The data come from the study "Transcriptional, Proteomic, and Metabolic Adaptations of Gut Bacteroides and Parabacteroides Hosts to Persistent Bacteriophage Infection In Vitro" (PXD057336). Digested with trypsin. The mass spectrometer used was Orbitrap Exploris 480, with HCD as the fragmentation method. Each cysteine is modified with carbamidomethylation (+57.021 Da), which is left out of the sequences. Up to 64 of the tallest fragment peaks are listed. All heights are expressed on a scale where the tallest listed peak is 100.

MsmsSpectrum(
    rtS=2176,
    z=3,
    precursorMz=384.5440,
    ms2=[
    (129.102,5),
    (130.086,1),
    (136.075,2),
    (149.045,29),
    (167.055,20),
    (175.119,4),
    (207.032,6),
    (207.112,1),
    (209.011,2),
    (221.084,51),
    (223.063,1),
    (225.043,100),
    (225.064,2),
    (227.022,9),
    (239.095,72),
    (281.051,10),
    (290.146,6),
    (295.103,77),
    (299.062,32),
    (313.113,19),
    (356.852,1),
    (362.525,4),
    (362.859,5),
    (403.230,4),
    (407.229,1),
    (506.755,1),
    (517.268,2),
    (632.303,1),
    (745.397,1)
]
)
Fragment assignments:
| m/z | ion |
|---|---|
| 129.102 | y1-H2O |
| 130.086 | y1-NH3 |
| 136.075 | imm(Y) |
| 207.112 | a2 |
| 407.229 | y3 |
| 745.397 | b6 |
Matches:
1) SFRKPEPYK [tentative, 60%]
Observed mass: 1150.610 Da